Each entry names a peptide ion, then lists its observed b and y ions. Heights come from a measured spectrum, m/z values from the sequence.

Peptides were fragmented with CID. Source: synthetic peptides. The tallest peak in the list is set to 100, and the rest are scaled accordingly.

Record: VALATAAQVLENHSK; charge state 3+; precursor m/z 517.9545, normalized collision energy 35
171.11 5 b2
284.20 2 b3
355.23 2 b4
548.79 3 y10++
599.31 8 y11++
634.83 15 y12++
691.38 100 y13++
727.37 15 y6

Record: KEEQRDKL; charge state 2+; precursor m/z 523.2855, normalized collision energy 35
258.14 3 b2
260.20 11 y2
336.18 1 b5++
375.22 3 y3
387.19 7 b3
393.69 8 b6++
394.72 2 y6++
457.74 100 b7++
459.24 31 y7++
515.25 50 b4
659.38 18 y5
671.35 4 b5
786.37 36 b6
788.43 28 y6
917.47 28 y7

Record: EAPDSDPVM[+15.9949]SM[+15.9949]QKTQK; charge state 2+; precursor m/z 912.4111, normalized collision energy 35
376.22 5 y3
605.30 67 y10++
615.23 14 b6
632.37 2 y5
662.82 5 y11++
706.33 50 y12++
779.41 2 y6
811.35 5 b8
812.37 100 y14++
839.36 24 b15++
847.89 31 y15++
866.44 12 y7
958.38 2 b9
1013.48 7 y8
1192.45 5 b11
1209.60 74 y10
1324.62 2 y11

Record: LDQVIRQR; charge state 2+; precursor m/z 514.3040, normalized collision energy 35
175.12 4 y1
229.12 1 b2
286.68 2 y4++
303.18 3 y2
357.18 4 b3
400.25 100 y6++
456.25 3 b4
457.76 3 y7++
459.28 1 y3
572.36 2 y4
725.43 3 b6
853.49 4 b7

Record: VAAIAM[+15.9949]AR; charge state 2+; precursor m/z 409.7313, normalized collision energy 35
171.11 35 b2
175.12 2 y1
242.15 25 b3
246.16 4 y2
324.68 28 y6++
355.23 39 b4
360.20 5 y7++
393.19 14 y3
426.27 5 b5
464.23 92 y4
573.31 3 b6
577.31 32 y5
644.34 2 b7
648.35 100 y6
719.39 8 y7

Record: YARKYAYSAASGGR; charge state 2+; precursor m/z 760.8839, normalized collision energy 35
235.11 4 b2
376.19 4 y4
391.21 21 b3
447.23 9 y5
502.25 6 b8++
518.27 9 y6
519.30 17 b4
537.77 2 b9++
565.78 2 y11++
605.30 30 y7
643.83 23 y12++
645.32 6 b12++
673.83 11 b13++
679.35 4 y13++
682.37 47 b5
753.40 14 b6
768.36 17 y8
839.40 54 y9
916.47 18 b7
1002.46 76 y10
1003.50 36 b8
1074.54 12 b9
1130.56 100 y11
1145.57 21 b10
1232.61 2 b11
1289.63 3 b12
1346.65 16 b13

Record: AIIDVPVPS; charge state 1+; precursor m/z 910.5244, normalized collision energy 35
399.22 65 y4
413.24 6 b4
498.29 2 y5
512.31 55 b5
609.36 15 b6
613.32 4 y6
708.43 100 b7
726.40 3 y7
805.48 13 b8

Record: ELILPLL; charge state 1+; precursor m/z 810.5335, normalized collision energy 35
243.13 3 b2
245.19 2 y2
342.24 45 y3
356.22 6 b3
455.32 19 y4
469.30 14 b4
566.35 35 b5
568.41 7 y5
679.44 100 b6
681.49 2 y6

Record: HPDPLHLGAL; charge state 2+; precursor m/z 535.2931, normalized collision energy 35
203.14 6 y2
235.12 29 b2
255.66 3 y5++
260.16 3 y3
312.20 2 y6++
349.17 26 b6++
350.15 11 b3
360.72 4 y7++
373.24 18 y4
405.72 24 b7++
418.24 3 y8++
434.23 53 b8++
447.20 8 b4
466.76 59 y9++
469.75 100 b9++
510.30 19 y5
560.28 3 b5
623.39 4 y6
697.34 23 b6
720.44 32 y7
810.43 7 b7
835.47 18 y8
932.52 23 y9
938.48 4 b9